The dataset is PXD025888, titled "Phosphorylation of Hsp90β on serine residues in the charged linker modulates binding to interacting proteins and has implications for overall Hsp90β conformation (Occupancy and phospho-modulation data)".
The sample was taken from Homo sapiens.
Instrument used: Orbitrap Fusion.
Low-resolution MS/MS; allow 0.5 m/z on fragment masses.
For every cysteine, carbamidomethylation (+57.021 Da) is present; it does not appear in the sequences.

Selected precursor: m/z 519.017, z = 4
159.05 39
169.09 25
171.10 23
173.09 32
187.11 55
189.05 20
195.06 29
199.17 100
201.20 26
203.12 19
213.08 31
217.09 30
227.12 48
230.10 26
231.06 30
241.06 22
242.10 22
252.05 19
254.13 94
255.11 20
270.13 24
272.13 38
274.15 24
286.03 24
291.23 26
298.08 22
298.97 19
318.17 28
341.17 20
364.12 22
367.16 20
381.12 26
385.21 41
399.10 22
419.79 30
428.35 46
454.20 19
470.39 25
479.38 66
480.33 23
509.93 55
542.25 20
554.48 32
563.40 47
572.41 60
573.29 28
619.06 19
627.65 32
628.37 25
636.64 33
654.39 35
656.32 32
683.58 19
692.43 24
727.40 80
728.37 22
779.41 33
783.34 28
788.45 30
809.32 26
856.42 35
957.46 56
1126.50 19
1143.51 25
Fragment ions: y2+ (291.23), y3+ (428.35), y4+ (542.25), y5+ (656.32), y6+ (727.40), y7+ (856.42), y8+ (957.46), y8++ (479.38), y10+ (1143.51), y10++ (572.41), y11++ (636.64), y14++ (788.45), b2+ (159.05), b3+ (272.13), b4+ (385.21), y2-NH3+ (274.15), y10-NH3+ (1126.50), y12-H2O++ (692.43), b3-H2O+ (254.13), b4-H2O+ (367.16), b7-H2O+ (654.39), b8-H2O+ (783.34), y6+ isotope (728.37)
ID: GTILISSEEGETEANNHK[Label:13C(6)15N(2)]K[Label:13C(6)15N(2)], 99%
Modifications: a heavy SILAC label on K18 and a heavy SILAC label on K19 | Intensity explained: 43% | From protein: SUMO-activating enzyme subunit 2 (UBA2, Q9UBT2) | Location: 487-505 | Taxon: Homo sapiens | Precursor neutral mass: 2072.039 Da